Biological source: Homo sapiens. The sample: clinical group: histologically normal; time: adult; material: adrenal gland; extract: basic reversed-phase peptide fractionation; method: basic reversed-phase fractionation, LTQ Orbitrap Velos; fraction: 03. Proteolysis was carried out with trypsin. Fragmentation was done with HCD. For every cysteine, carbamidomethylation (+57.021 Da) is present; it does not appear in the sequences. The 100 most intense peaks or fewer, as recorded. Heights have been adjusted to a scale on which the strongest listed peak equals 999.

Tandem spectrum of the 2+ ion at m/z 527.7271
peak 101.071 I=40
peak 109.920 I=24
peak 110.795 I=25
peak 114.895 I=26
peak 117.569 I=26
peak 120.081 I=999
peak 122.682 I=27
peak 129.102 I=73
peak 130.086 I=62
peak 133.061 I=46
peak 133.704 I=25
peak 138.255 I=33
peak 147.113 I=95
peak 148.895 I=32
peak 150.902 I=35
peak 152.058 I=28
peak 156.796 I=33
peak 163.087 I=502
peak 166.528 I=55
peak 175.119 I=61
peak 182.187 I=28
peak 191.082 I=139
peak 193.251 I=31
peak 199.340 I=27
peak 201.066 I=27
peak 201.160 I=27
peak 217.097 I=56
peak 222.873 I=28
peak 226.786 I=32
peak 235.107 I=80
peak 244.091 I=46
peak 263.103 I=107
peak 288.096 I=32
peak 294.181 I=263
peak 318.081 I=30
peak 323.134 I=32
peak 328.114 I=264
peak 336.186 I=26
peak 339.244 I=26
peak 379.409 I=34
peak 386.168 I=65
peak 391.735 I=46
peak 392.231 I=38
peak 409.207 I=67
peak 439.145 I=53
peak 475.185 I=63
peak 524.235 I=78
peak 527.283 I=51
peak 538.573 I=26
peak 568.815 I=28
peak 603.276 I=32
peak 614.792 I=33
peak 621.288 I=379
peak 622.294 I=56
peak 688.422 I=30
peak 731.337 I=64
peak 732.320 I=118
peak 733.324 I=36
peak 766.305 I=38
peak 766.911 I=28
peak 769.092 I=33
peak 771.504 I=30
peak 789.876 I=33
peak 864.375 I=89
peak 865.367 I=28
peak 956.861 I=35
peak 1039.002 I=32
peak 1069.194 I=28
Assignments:
147.113 y1
294.181 y2
409.207 y3
524.235 y4
621.288 y5
864.375 y7
191.082 b1
129.102 y1-H2O
130.086 y1-NH3
603.276 y5-H2O
731.337 y6-H2O
732.320 y6-NH3
288.096 b2-H2O
163.087 a1
235.107 internal DF-CO
244.091 internal DQ
263.103 internal DF
328.114 internal PDD
475.185 internal PDDF
101.071 immonium Q
120.081 immonium F
622.294 y5 M+1
733.324 y6-NH3 M+1
Rank 1: (carb)-FDQPDDFK, 99%
PTMs: carbamylation on the N-terminus | Monoisotopic mass: 1053.4403 Da | Mass error: -0.7 ppm | Share of listed intensity explained: 71% | Cleavages seen: 6 of 7 | Protein match: Basement membrane-specific heparan sulfate proteoglycan core protein (HSPG2, P98160) | Position in protein: 544-551 | Protein's organism: Homo sapiens | Precursor neutral mass: 1053.440 Da | Order not shown by the fragments: D2-Q3